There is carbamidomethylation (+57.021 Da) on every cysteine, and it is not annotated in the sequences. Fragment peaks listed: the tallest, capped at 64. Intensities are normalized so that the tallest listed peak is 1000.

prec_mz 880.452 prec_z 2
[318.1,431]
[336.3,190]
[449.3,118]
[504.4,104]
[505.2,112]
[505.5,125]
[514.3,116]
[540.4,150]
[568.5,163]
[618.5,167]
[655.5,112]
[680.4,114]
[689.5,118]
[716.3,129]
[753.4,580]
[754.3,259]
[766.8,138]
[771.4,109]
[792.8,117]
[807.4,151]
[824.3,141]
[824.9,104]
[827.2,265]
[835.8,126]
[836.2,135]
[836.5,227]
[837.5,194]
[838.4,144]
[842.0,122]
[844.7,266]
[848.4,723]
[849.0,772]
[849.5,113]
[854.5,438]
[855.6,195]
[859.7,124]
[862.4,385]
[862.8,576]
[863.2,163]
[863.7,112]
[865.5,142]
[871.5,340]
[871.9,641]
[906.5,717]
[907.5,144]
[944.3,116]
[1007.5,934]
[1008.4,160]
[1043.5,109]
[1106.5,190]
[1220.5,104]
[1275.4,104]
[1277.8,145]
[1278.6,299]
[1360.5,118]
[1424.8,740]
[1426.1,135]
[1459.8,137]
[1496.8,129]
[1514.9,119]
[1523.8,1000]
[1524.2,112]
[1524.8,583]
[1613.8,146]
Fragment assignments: 680.4 y6, 906.5 y8, 1007.5 y9, 504.4 y9++, 1106.5 y10, 1220.5 y11, 1277.8 y12, 1424.8 y13, 1523.8 y14, 336.3 b3, 540.4 b5, 753.4 b7, 854.5 b8, 1514.9 b14, 1613.8 b15, 807.4 b15++, 318.1 b3-H2O, 836.5 b8-H2O, 1496.8 b14-H2O, 871.9 p-H2O++, 754.3 b7 isotope, 855.6 b8 isotope, 907.5 y8 isotope, 1008.4 y9 isotope
Top candidate: HVVFGNVTPETM(+15.99)SVVK, probability 0.99
PTMs: oxidation on M12
Monoisotopic mass: 1758.8975 Da
Intensity explained: 49%
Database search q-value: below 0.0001
Source protein: Peptidyl-prolyl cis-trans isomerase (AB1Y20_022362, A0AB34JIL1)
Organism: Prymnesium parvum
Measured neutral mass: 1758.889 Da
Order not shown by the fragments: H1-V2, P9-E10, T11-V14

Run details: Taxonomy: Prymnesium parvum. The sample: strain: 12B1; material: lyophilized cell pellet; extract: tryptic peptides (urea/SDS lysate). Protease for the digest: trypsin. Spectra were acquired by CID fragmentation; the instrument was Orbitrap Fusion. Fragment m/z values are accurate only to about 0.5.